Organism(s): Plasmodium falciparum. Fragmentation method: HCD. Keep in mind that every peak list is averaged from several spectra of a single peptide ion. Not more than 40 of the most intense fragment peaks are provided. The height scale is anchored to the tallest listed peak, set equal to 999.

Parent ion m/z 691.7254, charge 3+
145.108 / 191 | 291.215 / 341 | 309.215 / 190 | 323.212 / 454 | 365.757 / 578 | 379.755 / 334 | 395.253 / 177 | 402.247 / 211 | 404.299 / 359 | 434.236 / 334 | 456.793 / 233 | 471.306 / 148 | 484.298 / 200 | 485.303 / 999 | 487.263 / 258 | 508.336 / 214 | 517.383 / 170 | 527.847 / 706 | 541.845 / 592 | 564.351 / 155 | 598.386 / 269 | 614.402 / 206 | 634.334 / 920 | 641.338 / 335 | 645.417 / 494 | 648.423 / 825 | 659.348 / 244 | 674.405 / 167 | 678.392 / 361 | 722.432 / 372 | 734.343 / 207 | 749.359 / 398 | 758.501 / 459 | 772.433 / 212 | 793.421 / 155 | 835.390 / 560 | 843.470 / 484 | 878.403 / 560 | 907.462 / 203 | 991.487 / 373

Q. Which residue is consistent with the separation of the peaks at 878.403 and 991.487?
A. The separation is 113.084, consistent with leucine or isoleucine (L/I) at residue mass 113.084.

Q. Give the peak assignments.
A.
y5	634.334
y6 +D	749.359
y7 +E	878.403
y8 +I	991.487
b3 +[+144.1021]-VEK[+144.1021]	645.417
b3++	323.212
b4 +I	758.501
b4++	379.755
b6++ +PG	456.793
b7++ +G	485.303
b8++ +I	541.845
b9++ +I	598.386
int EK[+144.1021]	402.247
cleaved tag	145.108

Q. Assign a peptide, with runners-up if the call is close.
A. [+144.1021]-VEK[+144.1021]IPGGIIEDSC[+57.0215]VLR
Confidence: confident

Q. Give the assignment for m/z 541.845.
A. At m/z 541.845 the ion is b8++, which denotes the first 8 residues (VEKIPGGI), charge 2+.

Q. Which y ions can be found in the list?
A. y5, y6, y7 and y8.

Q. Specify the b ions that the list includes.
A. b3, b4, b6, b7, b8 and b9.